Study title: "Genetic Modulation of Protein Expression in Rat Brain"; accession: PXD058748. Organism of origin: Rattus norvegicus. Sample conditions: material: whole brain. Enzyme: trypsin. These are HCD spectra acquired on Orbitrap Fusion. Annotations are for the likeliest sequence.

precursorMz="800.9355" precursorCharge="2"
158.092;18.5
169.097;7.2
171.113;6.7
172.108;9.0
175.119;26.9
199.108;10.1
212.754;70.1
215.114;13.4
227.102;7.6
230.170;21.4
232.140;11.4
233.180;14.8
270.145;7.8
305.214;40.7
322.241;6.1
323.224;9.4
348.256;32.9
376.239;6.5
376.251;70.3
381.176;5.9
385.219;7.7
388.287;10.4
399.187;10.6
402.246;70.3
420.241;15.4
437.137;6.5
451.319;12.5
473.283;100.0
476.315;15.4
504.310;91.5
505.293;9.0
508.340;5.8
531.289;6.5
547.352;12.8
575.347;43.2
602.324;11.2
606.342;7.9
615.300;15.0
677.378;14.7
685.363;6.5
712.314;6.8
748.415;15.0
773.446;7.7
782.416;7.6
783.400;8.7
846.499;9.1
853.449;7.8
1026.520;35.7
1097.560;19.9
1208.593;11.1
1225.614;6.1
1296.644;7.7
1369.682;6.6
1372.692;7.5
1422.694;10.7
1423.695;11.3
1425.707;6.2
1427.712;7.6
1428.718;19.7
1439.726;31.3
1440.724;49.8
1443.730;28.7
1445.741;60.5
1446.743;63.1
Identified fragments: 175.119 is y1 +R; 232.140 is y2 +G; 473.283 is y5 +GLA; 685.363 is y7 +PD; 853.449 is y9 +PA; 1225.614 is y13; 376.251 is b1 +[TMTpro]-A; 505.293 is b2 +E; 606.342 is b3 +T; 677.378 is b4 +A; 748.415 is b5 +A; 158.092 is y1-NH3; 215.114 is y2-NH3; 1208.593 is y13-NH3; 348.256 is a1; 381.176 is int. PAPD; 305.214 is cleaved tag
Best match: [TMTpro]-AETAAPAPDGLAGR
Probability correct: 99%
PTMs: a TMTpro tag on the N-terminus | Molecular formula: C62[13C]7H114N18[15N]2O23 | Calculated monoisotopic mass: 1599.8541 Da | Bonds covered: 9 of 13 | From protein: Protein C-mannosyl-transferase DPY19L1 (Dpy19l1, D4AD75) | Species: Rattus norvegicus | Precursor neutral mass: 1599.856 Da